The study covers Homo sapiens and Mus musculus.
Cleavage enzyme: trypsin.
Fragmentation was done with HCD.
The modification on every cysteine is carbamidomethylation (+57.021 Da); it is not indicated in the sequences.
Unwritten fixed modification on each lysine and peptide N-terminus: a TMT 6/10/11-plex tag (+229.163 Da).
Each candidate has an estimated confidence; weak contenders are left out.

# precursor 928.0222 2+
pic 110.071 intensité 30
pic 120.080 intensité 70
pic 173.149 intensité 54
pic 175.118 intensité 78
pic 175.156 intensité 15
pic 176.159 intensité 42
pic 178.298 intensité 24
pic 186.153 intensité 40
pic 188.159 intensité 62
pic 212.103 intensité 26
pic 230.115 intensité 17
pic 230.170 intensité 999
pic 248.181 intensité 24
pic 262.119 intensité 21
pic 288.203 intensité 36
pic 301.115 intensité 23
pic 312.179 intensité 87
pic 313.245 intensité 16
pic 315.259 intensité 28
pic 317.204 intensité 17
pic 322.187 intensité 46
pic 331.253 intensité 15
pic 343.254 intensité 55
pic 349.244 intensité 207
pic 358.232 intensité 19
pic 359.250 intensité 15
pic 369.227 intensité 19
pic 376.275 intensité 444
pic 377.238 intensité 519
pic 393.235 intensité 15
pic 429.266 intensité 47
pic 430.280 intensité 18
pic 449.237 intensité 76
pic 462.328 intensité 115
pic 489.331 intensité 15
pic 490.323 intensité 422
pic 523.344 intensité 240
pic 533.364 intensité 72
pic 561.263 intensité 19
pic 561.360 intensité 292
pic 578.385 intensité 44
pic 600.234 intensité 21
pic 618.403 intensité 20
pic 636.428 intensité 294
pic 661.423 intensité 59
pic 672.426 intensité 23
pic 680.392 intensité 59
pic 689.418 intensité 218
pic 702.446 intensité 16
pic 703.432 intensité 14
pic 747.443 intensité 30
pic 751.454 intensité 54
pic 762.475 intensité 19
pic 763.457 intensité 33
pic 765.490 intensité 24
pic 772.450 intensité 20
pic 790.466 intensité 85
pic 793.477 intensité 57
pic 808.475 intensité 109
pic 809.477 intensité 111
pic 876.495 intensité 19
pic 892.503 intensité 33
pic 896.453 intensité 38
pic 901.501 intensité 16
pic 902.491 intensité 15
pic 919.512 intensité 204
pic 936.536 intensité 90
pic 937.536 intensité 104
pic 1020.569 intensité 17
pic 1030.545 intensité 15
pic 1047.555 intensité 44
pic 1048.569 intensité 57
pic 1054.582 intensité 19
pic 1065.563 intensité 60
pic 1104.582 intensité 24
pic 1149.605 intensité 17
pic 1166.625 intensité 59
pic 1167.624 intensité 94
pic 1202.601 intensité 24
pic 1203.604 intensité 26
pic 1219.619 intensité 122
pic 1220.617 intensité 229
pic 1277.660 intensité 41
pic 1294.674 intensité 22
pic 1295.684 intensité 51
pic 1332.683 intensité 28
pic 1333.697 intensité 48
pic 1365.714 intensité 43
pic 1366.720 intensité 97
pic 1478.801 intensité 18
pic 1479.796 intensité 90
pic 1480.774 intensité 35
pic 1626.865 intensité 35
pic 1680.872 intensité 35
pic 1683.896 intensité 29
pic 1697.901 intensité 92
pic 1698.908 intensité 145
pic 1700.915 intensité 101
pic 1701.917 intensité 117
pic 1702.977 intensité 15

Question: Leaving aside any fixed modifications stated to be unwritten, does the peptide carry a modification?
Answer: No, nothing to report.

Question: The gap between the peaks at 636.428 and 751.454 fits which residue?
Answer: Here the gap is 115.026, a match for aspartate (D) with its residue mass of 115.027.

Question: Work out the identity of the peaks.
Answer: 376.28 = y1 | 523.34 = y2 | 636.43 = y3 | 751.45 = y4 | 808.48 = y5 | 936.54 = y6 | 1166.63 = y8 | 1294.67 = y9 | 1365.71 = y10 | 1478.80 = y11 | 377.24 = b1 | 490.32 = b2 | 561.36 = b3 | 689.42 = b4 | 790.47 = b5 | 919.51 = b6 | 1104.58 = b8 | 1219.62 = b9 | 359.25 = y1-NH3 | 1149.61 = y8-NH3 | 1277.66 = y9-NH3 | 772.45 = b5-H2O | 901.50 = b6-H2O | 1030.55 = b7-NH3 | 349.24 = a1 | 462.33 = a2 | 533.36 = a3 | 661.42 = a4 | 762.48 = a5 | 212.10 = int. QT-H2O | 230.12 = int. QT | 301.12 = int. QGD | 120.08 = imm(F) | 230.17 = intact tag | 809.48 = y5+i | 937.54 = y6+i

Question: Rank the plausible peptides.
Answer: FLAQTEQGDIFK [high]

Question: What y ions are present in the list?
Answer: y1, y2, y3, y4, y5, y6, y8, y9, y10 and y11.

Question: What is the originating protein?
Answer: Splicing factor 3B subunit 3 (SF3B3, Q15393, Homo sapiens), residues 301 to 312 (shared; other genes: 1).

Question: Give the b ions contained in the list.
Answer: b1, b2, b3, b4, b5, b6, b8 and b9.